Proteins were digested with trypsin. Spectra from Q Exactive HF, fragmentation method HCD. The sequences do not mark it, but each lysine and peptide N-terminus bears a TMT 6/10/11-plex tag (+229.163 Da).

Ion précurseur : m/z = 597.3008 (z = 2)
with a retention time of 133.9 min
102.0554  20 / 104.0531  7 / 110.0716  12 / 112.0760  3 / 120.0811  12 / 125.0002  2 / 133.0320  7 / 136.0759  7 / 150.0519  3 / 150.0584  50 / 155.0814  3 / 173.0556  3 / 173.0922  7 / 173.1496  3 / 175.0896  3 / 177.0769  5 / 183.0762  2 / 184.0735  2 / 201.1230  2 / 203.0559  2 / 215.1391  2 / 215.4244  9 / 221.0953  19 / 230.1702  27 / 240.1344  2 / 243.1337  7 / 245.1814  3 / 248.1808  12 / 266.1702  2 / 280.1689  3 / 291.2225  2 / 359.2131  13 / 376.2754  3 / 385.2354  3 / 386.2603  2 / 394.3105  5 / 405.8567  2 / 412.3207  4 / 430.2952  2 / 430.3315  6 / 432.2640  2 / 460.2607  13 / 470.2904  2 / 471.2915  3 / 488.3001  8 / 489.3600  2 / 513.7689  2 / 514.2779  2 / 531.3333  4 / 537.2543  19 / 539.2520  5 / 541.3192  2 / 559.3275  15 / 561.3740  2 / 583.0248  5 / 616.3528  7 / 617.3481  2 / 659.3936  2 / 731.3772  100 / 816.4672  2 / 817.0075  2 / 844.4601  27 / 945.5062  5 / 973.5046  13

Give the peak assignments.
| m/z | ion |
|---|---|
| 150.0584 | y1 |
| 221.0953 | y2 |
| 359.2131 | b1 |
| 460.2607 | b2 |
| 559.3275 | b3 |
| 616.3528 | b4 |
| 731.3772 | b5 |
| 844.4601 | b6 |
| 973.5046 | b7 |
| 541.3192 | b3-H2O |
| 432.2640 | a2 |
| 531.3333 | a3 |
| 816.4672 | a6 |
| 945.5062 | a7 |
| 173.0556 | int(GD) |
| 201.1230 | int(TV) |
| 215.1391 | int(LE-CO) |
| 243.1337 | int(LE) |
| 102.0554 | Imm-E |
| 104.0531 | Imm-M |
| 230.1702 | cleaved tag |

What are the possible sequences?
ETVGDLEAM (firm)